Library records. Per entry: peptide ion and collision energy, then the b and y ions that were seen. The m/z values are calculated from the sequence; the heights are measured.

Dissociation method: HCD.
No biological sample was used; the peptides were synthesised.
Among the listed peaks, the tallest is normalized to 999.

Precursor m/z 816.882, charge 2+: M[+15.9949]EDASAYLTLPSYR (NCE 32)
175.119, 94 y1
277.085, 299 b2
338.182, 22 y2
392.112, 429 b3
425.214, 38 y3
463.149, 203 b4
522.267, 999 y4
550.181, 55 b5
621.218, 51 b6
635.351, 275 y5
736.399, 509 y6
784.282, 33 b7
849.483, 482 y7
897.366, 9 b8
998.414, 7 b9
1012.546, 587 y8
1083.583, 380 y9
1170.615, 467 y10
1241.652, 225 y11
1356.679, 231 y12
1485.722, 33 y13

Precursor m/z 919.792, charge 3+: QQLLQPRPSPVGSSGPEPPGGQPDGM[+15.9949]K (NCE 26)
147.113, 41 y1
257.124, 216 b2
294.148, 38 y2
351.170, 137 y3
370.208, 146 b3
451.705, 57 y9^2
483.293, 86 b4
500.232, 999 y10^2
563.249, 240 y5
611.351, 70 b5
613.280, 114 y12^2
641.790, 31 y13^2
738.402, 30 b14^2
748.329, 42 y7
805.351, 58 y8
879.960, 86 b17^2
902.404, 258 y9
999.456, 638 y10
1074.013, 162 y22^2
1098.064, 35 b22^2
1138.042, 45 y23^2
1225.552, 91 y12
1244.711, 30 b11
1251.126, 49 y25^2
1282.573, 44 y13
1475.797, 49 b14
1532.818, 47 b15
1758.913, 50 b17

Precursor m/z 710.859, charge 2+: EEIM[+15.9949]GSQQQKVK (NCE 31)
147.113, 270 y1
246.181, 190 y2
259.092, 675 b2
372.177, 197 b3
519.212, 189 b4
525.274, 566 y9^2
581.816, 999 y10^2
902.505, 928 y8
1049.541, 483 y9

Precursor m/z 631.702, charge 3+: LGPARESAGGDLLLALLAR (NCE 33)
171.113, 58 b2
175.119, 93 y1
246.156, 87 y2
359.240, 126 y3
472.324, 321 y4
506.246, 555 b11^2
543.361, 814 y5
562.788, 297 b12^2
619.330, 109 b13^2
656.445, 999 y6
675.872, 57 b14^2
769.529, 339 y7
861.997, 100 y17^2
890.507, 147 y18^2
1011.485, 574 b11
1124.569, 331 b12
1237.654, 139 b13

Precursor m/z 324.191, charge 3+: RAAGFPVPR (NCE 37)
175.119, 999 y1
228.146, 58 b2
272.172, 759 y2
299.183, 149 b3
356.204, 791 b4
371.240, 155 y3
468.293, 375 y4
503.272, 230 b5

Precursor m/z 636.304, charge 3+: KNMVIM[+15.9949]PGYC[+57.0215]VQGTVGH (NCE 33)
156.077, 999 y1
207.111, 19 y4^2
213.098, 547 y2
237.131, 10 b4^2
243.145, 52 b2
293.673, 22 b5^2
299.651, 13 y6^2
312.167, 221 y3
349.185, 10 y7^2
367.190, 268 b6^2
374.186, 47 b3
413.214, 83 y4
415.717, 15 b7^2
429.200, 13 y8^2
444.228, 85 b8^2
470.236, 328 y5
473.254, 198 b4
525.759, 25 b9^2
586.338, 423 b5
587.769, 111 y11^2
598.294, 128 y6
697.363, 168 y7
733.374, 287 b6
857.393, 143 y8
887.448, 87 b8
1020.457, 49 y9
1050.511, 50 b9
1077.478, 30 y10
1174.531, 53 y11
1210.542, 13 b10

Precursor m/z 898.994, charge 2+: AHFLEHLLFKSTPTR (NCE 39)
175.119, 120 y1
209.103, 999 b2
276.167, 61 y2
356.172, 719 b3
373.219, 101 y3
469.256, 69 b4
474.267, 49 y4
561.299, 91 y5
598.298, 92 b5
600.348, 17 y10^2
689.394, 91 y6
735.357, 64 b6
836.462, 164 y7
848.441, 36 b7
949.547, 236 y8
961.525, 16 b8
1062.631, 180 y9
1199.690, 208 y10
1328.732, 131 y11
1424.769, 10 b12
1441.816, 90 y12
1588.885, 59 y13

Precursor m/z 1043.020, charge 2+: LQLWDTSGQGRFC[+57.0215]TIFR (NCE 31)
175.119, 330 y1
242.150, 438 b2
322.187, 57 y2
355.234, 127 b3
435.271, 38 y3
536.319, 28 y4
621.314, 26 y10^2
656.340, 26 b5
664.830, 45 y11^2
696.350, 35 y5
715.354, 999 y12^2
843.418, 92 y6
844.420, 25 b7
901.441, 29 b8
922.449, 56 y15^2
999.519, 29 y7
1242.623, 36 b11
1910.922, 30 b16